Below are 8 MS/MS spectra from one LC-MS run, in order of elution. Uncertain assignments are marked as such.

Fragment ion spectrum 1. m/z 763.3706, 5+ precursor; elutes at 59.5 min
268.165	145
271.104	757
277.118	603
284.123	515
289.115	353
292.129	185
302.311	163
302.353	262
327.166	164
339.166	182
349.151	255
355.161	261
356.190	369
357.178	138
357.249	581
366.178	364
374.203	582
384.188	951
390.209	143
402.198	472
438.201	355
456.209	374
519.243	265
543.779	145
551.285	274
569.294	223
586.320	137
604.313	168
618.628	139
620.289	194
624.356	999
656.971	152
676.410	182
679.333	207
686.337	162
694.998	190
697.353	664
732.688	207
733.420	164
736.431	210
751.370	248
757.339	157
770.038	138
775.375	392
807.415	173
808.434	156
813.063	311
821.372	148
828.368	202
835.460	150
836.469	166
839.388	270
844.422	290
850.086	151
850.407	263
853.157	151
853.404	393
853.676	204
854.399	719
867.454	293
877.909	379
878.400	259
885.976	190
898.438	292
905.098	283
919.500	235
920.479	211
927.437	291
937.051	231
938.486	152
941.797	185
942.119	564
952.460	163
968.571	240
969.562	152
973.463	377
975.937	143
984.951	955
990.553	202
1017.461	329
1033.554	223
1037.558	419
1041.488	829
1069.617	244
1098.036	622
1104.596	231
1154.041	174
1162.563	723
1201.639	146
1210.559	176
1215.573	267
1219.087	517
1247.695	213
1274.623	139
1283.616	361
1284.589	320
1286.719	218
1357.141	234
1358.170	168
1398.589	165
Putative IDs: {"GSGSIPADATLQFEIELLDVVEKDHEYPHTNEEK isolated at M+2": "70%", "GSGSIPADATLQ[+0.9840]FEIELLDVVEKDHEYPHTNEEK isolated at M+1": "30%"}
The extra dalton could be deamidation or an isotope peak.
Assigned peaks, taking the likeliest candidate: 271.10 (b4-H2O); 284.12 (PAD internal); 289.12 (b4); 355.16 (PADA internal); 374.20 (a5); 384.19 (b5-H2O); 402.20 (b5); 456.21 (PADAT internal); 519.24 (y4); 569.29 (PADATL internal); 618.63 (y15+++); 620.29 (y5); 656.97 (y16+++); 757.34 (y6); 775.38 (y19+++); 813.06 (y20+++); 828.37 (y13++); 839.39 (b10-H2O); 854.40 (y7); 877.91 (y14++); 905.10 (y22+++); 927.44 (y15++); 952.46 (b11-H2O); 975.94 (y16-H2O++); 984.95 (y16++); 1017.46 (y8); 1041.49 (y17++); 1098.04 (y18++); 1154.04 (y19-NH3++); 1162.56 (y19++); 1219.09 (y20++); 1274.62 (y21-H2O++); 1283.62 (y21++); 1357.14 (y22++); 1398.59 (y11)

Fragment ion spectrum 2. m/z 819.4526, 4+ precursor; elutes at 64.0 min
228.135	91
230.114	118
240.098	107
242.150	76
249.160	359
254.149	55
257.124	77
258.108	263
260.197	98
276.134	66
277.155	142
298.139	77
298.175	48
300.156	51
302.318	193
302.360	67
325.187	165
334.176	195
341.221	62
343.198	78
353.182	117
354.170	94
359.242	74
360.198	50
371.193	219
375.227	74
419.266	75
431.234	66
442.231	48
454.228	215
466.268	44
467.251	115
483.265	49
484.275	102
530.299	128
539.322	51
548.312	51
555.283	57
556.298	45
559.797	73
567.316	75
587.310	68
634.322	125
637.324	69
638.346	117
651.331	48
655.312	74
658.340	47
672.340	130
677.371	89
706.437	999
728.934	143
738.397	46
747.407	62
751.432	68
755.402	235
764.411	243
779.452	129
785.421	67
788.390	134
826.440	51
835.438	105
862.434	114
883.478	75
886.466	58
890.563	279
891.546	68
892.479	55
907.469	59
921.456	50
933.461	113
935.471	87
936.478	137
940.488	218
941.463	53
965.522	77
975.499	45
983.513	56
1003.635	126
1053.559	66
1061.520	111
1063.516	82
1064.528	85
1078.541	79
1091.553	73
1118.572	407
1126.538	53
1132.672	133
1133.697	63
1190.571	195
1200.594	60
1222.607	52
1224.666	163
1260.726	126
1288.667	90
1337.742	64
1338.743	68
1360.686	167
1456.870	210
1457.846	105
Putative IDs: {"QELLMGLTQEGFQQLTPVQELAIPHILAR isolated at M+1": "95%"}
Calculated monoisotopic mass: 3272.7591 Da | Explained intensity: 40% | Backbone bonds with an ion: 15 of 28
Assigned peaks: 230.11 (a2); 240.10 (b2-H2O); 258.11 (b2); 298.18 (TPV internal); 325.19 (PVQ internal); 343.20 (a3); 353.18 (b3-H2O); 354.17 (b3-NH3); 359.24 (y3); 371.19 (b3); 442.23 (QELA internal); 454.23 (PVQE internal); 466.27 (b4-H2O); 467.25 (b4-NH3); 484.28 (b4); 567.32 (PVQEL internal); 638.35 (PVQELA internal); 655.31 (b6-NH3); 672.34 (b6); 706.44 (y6); 728.93 (y13++); 779.45 (y14++); 785.42 (b7); 886.47 (b8); 890.56 (y8); 1003.64 (y9); 1126.54 (b10-NH3); 1132.67 (y10); 1200.59 (b11); 1260.73 (y11); 1456.87 (y13)

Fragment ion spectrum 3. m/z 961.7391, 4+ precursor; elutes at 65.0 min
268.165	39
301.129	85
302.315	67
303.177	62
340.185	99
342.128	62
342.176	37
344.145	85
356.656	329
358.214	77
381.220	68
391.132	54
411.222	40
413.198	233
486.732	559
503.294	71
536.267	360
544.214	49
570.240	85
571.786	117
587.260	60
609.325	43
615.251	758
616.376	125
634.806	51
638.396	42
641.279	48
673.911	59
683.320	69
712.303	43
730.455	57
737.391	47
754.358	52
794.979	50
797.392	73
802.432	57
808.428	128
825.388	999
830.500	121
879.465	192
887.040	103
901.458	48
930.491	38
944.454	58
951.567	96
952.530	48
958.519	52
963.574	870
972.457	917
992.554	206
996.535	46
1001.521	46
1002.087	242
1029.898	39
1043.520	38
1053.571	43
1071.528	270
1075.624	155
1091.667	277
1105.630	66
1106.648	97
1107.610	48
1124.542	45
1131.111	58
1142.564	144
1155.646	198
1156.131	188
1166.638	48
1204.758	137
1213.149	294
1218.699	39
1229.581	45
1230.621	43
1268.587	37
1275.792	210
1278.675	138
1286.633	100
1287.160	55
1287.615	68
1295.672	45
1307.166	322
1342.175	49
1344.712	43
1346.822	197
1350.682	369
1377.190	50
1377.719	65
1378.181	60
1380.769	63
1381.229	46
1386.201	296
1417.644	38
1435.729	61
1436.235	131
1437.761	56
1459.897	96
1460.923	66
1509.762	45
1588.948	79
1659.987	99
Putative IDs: {"HYGDAAPIFVASGMDC[+57.0215]FTELAELAALKPHILTVAGR isolated at M+2": "99%"}
Calculated monoisotopic mass: 3840.9331 Da | Explained intensity: 77% | Backbone bonds with an ion: 27 of 35
Assigned peaks: 301.13 (b2); 303.18 (y3); 356.66 (b7++); 358.21 (PIF internal); 413.20 (b8++); 486.73 (b9++); 503.29 (y5); 536.27 (b10++); 544.21 (b5); 571.79 (b11++); 587.26 (a6); 615.25 (b6); 616.38 (y6); 634.81 (b13-H2O++); 638.40 (y12++); 673.91 (y13++); 712.30 (b7); 730.46 (y14++); 794.98 (y15++); 797.39 (a8); 825.39 (b8); 830.50 (y16++); 887.04 (y17++); 951.57 (y18++); 963.57 (y9); 972.46 (b9); 1002.09 (y19++); 1071.53 (b10); 1075.62 (y20++); 1091.67 (y10); 1124.54 (b11-H2O); 1142.56 (b11); 1155.65 (y21++); 1204.76 (y11); 1213.15 (y22++); 1229.58 (b12); 1268.59 (b13-H2O); 1275.79 (y12); 1278.68 (y23++); 1286.63 (b13); 1307.17 (y24++); 1342.18 (y25-NH3++); 1346.82 (y13); 1350.68 (y25++); 1377.19 (y26-H2O++); 1377.72 (y26-NH3++); 1386.20 (y26++); 1417.64 (b14); 1435.73 (y27++); 1436.24 (y27++ iso1); 1459.90 (y14); 1588.95 (y15); 1659.99 (y16)

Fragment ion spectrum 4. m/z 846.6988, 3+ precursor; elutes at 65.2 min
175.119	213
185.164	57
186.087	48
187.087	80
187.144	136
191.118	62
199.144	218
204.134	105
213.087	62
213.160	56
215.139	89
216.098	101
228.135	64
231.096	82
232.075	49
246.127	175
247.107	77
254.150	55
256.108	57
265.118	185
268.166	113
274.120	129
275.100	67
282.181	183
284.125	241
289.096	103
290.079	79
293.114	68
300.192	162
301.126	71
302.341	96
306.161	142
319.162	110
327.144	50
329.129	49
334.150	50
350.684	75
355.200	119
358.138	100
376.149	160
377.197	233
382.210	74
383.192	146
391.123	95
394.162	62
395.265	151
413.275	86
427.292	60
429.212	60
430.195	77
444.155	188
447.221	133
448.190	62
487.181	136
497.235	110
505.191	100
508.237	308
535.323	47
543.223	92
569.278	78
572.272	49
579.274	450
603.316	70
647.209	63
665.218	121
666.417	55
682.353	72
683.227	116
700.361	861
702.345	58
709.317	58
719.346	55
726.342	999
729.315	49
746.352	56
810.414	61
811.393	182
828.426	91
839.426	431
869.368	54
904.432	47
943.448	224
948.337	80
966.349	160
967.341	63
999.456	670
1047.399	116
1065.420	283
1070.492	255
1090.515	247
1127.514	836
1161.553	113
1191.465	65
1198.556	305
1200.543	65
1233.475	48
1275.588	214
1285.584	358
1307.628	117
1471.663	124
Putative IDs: {"EYTEC[+57.0215]PADVWSAGAC[+57.0215]IFAMAMR isolated at M+2": "99%"}
Calculated monoisotopic mass: 2535.0691 Da | Explained intensity: 55% | Backbone bonds with an ion: 17 of 21 | From protein: Kinase/ NEK / Serine/threonine protein kinase (QR46_4803, A0A132NME0)
Assigned peaks: 175.12 (y1); 213.09 (TE-H2O internal); 216.10 (SAG internal); 231.10 (TE internal); 232.08 (AC[+57.0215] internal); 256.11 (WS-H2O internal); 265.12 (a2); 274.12 (WS internal); 275.10 (b2-H2O); 284.13 (PAD internal); 289.10 (GAC[+57.0215] internal); 290.08 (EC[+57.0215] internal); 293.11 (b2); 306.16 (y2); 329.13 (C[+57.0215]PA internal); 376.15 (b3-H2O); 377.20 (y3); 383.19 (PADV internal); 394.16 (b3); 444.16 (C[+57.0215]PAD internal); 505.19 (b4-H2O); 508.24 (y4); 579.27 (y5); 665.22 (b5-H2O); 683.23 (b5); 709.32 (y6-NH3); 726.34 (y6); 839.43 (y7); 948.34 (b8-H2O); 966.35 (b8); 999.46 (y8); 1047.40 (b9-H2O); 1065.42 (b9); 1070.49 (y9); 1127.51 (y10); 1198.56 (y11); 1285.58 (y12); 1471.66 (y13)

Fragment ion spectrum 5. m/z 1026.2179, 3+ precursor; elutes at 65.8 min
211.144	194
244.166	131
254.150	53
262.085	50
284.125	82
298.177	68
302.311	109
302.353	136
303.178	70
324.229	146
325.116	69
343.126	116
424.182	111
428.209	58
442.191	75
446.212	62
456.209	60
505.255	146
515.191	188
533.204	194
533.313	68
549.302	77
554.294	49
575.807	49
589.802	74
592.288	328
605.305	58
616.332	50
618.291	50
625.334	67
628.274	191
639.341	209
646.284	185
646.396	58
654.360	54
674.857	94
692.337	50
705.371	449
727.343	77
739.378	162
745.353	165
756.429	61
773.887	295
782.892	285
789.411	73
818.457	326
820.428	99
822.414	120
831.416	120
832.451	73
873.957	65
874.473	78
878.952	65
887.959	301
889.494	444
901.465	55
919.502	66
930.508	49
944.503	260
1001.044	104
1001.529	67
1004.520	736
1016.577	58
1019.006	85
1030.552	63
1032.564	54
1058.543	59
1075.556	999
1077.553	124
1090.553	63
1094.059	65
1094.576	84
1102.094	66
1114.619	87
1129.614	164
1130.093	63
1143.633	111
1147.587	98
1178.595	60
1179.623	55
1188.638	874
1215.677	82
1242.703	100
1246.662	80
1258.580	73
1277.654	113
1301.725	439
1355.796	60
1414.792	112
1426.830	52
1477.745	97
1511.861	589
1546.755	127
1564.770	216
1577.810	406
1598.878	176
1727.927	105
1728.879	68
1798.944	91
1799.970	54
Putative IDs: {"EATC[+57.0215]AIVKPHAVAESPIIIADAIISAMQR isolated at M+1": "99%"}
Calculated monoisotopic mass: 3074.6257 Da | Explained intensity: 73% | Backbone bonds with an ion: 21 of 28 | From protein: Nucleoside diphosphate kinase (QR46_3676, A0A132NQN0)
Assigned peaks: 211.14 (PI internal); 262.09 (TC[+57.0215] internal); 284.13 (b3-H2O); 298.18 (SPI internal); 303.18 (y2); 324.23 (PII internal); 505.26 (y4); 515.19 (b5-H2O); 533.20 (b5); 554.29 (b10++); 589.80 (b11++); 592.29 (y5); 605.31 (PHAVAE internal); 618.29 (a6); 628.27 (b6-H2O); 639.34 (b12++); 646.28 (b6); 674.86 (b13++); 705.37 (y6); 727.34 (b7-H2O); 739.38 (b14++); 745.35 (b7); 756.43 (y14++); 773.89 (b15-H2O++); 782.89 (b15++); 818.46 (y7); 822.41 (b16-H2O++); 831.42 (b16++); 878.95 (b17-H2O++); 887.96 (b17++); 889.49 (y8); 944.50 (b18++); 1001.04 (b19++); 1004.52 (y9); 1058.54 (y10-NH3); 1075.56 (y10); 1094.06 (b21++); 1102.09 (y21++); 1129.61 (b22++); 1178.60 (b11); 1188.64 (y11); 1215.68 (y23++); 1277.65 (b12); 1301.73 (y12); 1414.79 (y13); 1477.75 (b14); 1511.86 (y14); 1546.76 (b15-H2O); 1564.77 (b15); 1598.88 (y15); 1727.93 (y16); 1798.94 (y17)

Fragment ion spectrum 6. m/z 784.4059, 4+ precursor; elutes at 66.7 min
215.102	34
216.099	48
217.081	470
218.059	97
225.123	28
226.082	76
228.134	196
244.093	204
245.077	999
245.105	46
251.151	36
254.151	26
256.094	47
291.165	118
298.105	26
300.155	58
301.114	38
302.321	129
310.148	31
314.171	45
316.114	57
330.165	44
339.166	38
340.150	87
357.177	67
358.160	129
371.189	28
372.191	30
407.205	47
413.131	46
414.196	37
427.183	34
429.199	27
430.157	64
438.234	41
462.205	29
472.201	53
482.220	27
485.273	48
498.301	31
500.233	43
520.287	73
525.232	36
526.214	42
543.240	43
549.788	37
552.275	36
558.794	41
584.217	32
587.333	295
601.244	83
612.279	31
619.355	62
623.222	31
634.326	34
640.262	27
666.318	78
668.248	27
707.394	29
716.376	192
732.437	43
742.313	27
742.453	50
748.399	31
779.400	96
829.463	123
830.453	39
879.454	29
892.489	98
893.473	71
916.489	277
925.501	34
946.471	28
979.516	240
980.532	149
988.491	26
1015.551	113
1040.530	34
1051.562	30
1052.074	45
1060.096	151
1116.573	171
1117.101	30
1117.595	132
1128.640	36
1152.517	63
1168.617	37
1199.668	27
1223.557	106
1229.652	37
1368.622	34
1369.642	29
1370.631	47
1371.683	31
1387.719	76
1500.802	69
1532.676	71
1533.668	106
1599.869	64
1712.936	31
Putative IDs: {"DELNEGELNPTAHIVIGTIHSLLNNFSGK isolated at M+2": "90%", "DELNEGELN[+0.9840]PTAHIVIGTIHSLLNNFSGK isolated at M+1": "10%"}
The extra dalton could be deamidation or an isotope peak.
Calculated monoisotopic mass: 3131.5887 Da | Explained intensity: 59% | Backbone bonds with an ion: 19 of 28
Assigned peaks, taking the likeliest candidate: 216.10 (NE-CO internal); 217.08 (a2); 226.08 (NE-H2O internal); 228.13 (LN internal); 244.09 (NE internal); 245.08 (b2); 251.15 (HI internal); 291.17 (y3); 300.16 (GEL internal); 301.11 (NEG internal); 310.15 (TAH internal); 316.11 (EGE internal); 330.17 (a3); 339.17 (ELN-H2O internal); 340.15 (b3-H2O); 357.18 (ELN internal); 358.16 (b3); 407.21 (PTAH internal); 414.20 (LNEG internal); 429.20 (EGEL internal); 430.16 (NEGE internal); 438.23 (y4); 472.20 (b4); 520.29 (PTAHI internal); 549.79 (y10-H2O++); 552.28 (y5); 558.79 (y10++); 584.22 (b5-NH3); 601.24 (b5); 619.36 (PTAHIV internal); 640.26 (b6-H2O); 666.32 (y6); 779.40 (y7); 892.49 (y8); 925.50 (y17++); 979.52 (y9); 1051.56 (y20-NH3++); 1060.10 (y20++); 1116.57 (y10); 1117.10 (y21++); 1117.60 (y21++ iso1); 1229.65 (y11); 1387.72 (y13); 1500.80 (y14); 1599.87 (y15)

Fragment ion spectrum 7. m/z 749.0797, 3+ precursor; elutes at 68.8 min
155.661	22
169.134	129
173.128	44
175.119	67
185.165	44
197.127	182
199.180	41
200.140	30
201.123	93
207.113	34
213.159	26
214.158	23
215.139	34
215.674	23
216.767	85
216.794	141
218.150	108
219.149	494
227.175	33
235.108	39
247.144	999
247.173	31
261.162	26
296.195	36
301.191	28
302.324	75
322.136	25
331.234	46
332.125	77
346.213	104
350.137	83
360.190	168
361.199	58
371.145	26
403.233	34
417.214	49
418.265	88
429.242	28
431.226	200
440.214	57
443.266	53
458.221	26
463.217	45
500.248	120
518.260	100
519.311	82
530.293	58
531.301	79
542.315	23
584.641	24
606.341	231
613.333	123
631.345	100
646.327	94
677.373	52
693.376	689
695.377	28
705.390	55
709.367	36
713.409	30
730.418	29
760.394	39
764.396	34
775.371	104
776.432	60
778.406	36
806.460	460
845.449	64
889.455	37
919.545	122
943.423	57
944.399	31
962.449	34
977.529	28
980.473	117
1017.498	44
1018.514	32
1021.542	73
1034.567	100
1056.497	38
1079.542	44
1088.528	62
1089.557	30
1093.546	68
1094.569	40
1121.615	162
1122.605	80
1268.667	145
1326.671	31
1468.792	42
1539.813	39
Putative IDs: {"VFVPVYASIFSDLISSTSLAK isolated at M+1": "95%", "VFVPVYASIFSDIISSTSLAK isolated at M+1": "5%"}
These differ only by I and L, which have the same mass.
Calculated monoisotopic mass: 2243.2089 Da | Explained intensity: 68% | Backbone bonds with an ion: 16 of 20
Assigned peaks, taking the likeliest candidate: 169.13 (VP-CO internal); 197.13 (VP internal); 199.18 (LI-CO internal); 200.14 (y2-H2O); 201.12 (y2-NH3); 207.11 (YA-CO internal); 218.15 (y2); 219.15 (a2); 227.18 (LI internal); 235.11 (YA internal); 247.14 (b2); 296.20 (VPV internal); 331.23 (y3); 332.13 (FSD-H2O internal); 346.21 (b3); 350.14 (FSD internal); 360.19 (PVY internal); 418.27 (y4); 431.23 (PVYA internal); 443.27 (b4); 463.22 (IFSD internal); 518.26 (PVYAS internal); 519.31 (y5); 606.34 (y6); 631.35 (PVYASI internal); 693.38 (y7); 705.39 (b6); 776.43 (b7); 806.46 (y8); 845.45 (b8-H2O); 919.55 (y9); 1034.57 (y10); 1121.62 (y11); 1122.61 (precursor++); 1268.67 (y12); 1468.79 (y14); 1539.81 (y15)

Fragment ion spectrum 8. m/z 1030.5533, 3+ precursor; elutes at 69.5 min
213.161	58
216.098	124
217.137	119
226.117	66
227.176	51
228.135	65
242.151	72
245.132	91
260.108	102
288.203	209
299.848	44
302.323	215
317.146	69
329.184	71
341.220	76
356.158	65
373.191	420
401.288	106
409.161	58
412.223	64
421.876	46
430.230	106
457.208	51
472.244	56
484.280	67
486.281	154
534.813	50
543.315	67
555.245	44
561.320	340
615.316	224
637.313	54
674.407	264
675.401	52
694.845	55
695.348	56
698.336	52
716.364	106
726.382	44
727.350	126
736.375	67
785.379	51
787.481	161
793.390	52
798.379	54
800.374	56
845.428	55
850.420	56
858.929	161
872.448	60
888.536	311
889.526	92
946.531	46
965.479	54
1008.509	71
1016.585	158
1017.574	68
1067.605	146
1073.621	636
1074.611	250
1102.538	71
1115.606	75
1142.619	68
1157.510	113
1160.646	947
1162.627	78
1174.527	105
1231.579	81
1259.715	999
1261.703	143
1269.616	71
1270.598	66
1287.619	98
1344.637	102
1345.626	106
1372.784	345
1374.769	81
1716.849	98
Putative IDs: {"LMQLETENNTLTTNLIVSGQTILC[+57.0215]LLR isolated at M+1": "99%"}
Calculated monoisotopic mass: 3087.6308 Da | Explained intensity: 68% | Backbone bonds with an ion: 18 of 26 | From protein: Chromosome segregation protein SMC/ coiled-coil protein (QR46_0132, A0A132P0H9)
Assigned peaks: 213.16 (IV internal); 216.10 (NT internal); 217.14 (a2); 227.18 (LI internal); 228.14 (NL internal); 242.15 (QL internal); 245.13 (b2); 260.11 (MQ internal); 288.20 (y2); 317.15 (TTN internal); 329.18 (NTL internal); 341.22 (NLI internal); 356.16 (b3-NH3); 373.19 (b3); 401.29 (y3); 430.23 (NTLT internal); 486.28 (b4); 561.32 (y4); 615.32 (b5); 674.41 (y5); 716.36 (b6); 787.48 (y6); 888.54 (y7); 1016.59 (y8); 1073.62 (y9); 1142.62 (y10-H2O); 1157.51 (b10-NH3); 1160.65 (y10); 1174.53 (b10); 1259.72 (y11); 1269.62 (b11-H2O); 1270.60 (b11-NH3); 1287.62 (b11); 1372.78 (y12); 1716.85 (b15)

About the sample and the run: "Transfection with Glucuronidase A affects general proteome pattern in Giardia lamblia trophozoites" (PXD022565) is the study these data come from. The sample originates from Giardia duodenalis assemblage B. The sample: strain: WBC6; material: trophozoites; genotype: wild type (untransfected); medium: modified TYI-S-33. Protein cleavage by trypsin. Instrument: Q Exactive HF; fragmentation: HCD.